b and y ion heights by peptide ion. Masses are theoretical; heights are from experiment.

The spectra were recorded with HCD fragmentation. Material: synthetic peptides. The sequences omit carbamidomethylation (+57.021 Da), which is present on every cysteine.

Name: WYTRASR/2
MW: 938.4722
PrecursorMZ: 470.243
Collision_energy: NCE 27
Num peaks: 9
175.119 999 y1
262.151 565 y2
333.188 154 y3
350.150 292 b2
377.204 114 y6++
607.299 154 b4
678.336 245 b5
753.400 90 y6
765.368 572 b6

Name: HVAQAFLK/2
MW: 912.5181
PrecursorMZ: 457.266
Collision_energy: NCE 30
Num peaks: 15
147.113 781 y1
218.619 34 b4++
237.135 737 b2
254.137 71 b5++
260.197 355 y2
308.172 68 b3
327.672 35 b6++
436.230 145 b4
478.302 96 y4
507.267 622 b5
606.361 43 y5
654.336 542 b6
677.398 999 y6
767.420 124 b7
776.466 495 y7

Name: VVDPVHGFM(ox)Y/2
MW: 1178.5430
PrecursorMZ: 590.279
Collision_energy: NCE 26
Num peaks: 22
182.081 70 y1
199.144 429 b2
314.171 211 b3
329.117 53 y2
411.224 8 b4
426.224 11 b8++
433.697 69 y7++
476.185 5 y3
491.210 48 y8++
499.742 76 b9++
510.292 12 b5
533.206 12 y4
540.745 34 y9++
647.351 20 b6
670.265 116 y5
704.373 7 b7
769.334 22 y6
851.441 57 b8
866.387 486 y7
981.413 999 y8
998.476 75 b9
1080.482 116 y9

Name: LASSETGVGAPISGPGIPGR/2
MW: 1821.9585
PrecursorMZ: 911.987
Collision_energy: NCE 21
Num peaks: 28
175.119 21 y1
232.140 15 y2
329.193 999 y3
442.277 19 y4
488.235 50 b5
589.283 43 b6
596.352 70 y6
646.304 56 b7
653.373 95 y7
668.373 24 y15++
740.405 172 y8
745.373 223 b8
776.410 47 y17++
802.394 73 b9
819.926 71 y18++
873.431 270 b10
950.542 718 y10
1021.579 96 y11
1078.600 551 y12
1083.568 67 b12
1170.600 44 b13
1177.669 54 y13
1227.622 28 b14
1234.690 135 y14
1335.738 88 y15
1381.696 21 b16
1464.781 21 y16
1494.780 323 b17